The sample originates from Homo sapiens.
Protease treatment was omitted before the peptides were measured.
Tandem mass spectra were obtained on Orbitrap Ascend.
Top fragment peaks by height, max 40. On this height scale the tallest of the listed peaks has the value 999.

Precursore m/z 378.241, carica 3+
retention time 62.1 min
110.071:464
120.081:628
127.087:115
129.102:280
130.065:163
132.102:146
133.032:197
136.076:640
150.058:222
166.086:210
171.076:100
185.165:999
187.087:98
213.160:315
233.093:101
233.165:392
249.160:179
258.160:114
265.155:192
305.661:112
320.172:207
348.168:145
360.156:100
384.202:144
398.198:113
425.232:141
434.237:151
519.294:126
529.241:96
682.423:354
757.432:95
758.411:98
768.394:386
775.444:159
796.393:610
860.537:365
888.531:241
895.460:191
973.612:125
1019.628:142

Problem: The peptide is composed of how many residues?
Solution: Residue count: 10.

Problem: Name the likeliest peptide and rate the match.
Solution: {"KGINKAYILL": "85%", "IYNKIKQII": "10%"}

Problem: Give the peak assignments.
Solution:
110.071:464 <?>
120.081:628 <?>
127.087:115 <?>
129.102:280 <?>
130.065:163 <?>
132.102:146 <y1>
133.032:197 <?>
136.076:640 <Y immonium>
150.058:222 <?>
166.086:210 <?>
171.076:100 <?>
185.165:999 <?>
187.087:98 <?>
213.160:315 <?>
233.093:101 <?>
233.165:392 <?>
249.160:179 <?>
258.160:114 <?>
265.155:192 <?>
305.661:112 <?>
320.172:207 <?>
348.168:145 <?>
360.156:100 <?>
384.202:144 <?>
398.198:113 <?>
425.232:141 <?>
434.237:151 <?>
519.294:126 <?>
529.241:96 <?>
682.423:354 <?>
757.432:95 <b7-H2O>
758.411:98 <b7-NH3>
768.394:386 <?>
775.444:159 <b7>
796.393:610 <?>
860.537:365 <a8>
888.531:241 <b8>
895.460:191 <?>
973.612:125 <?>
1019.628:142 <?>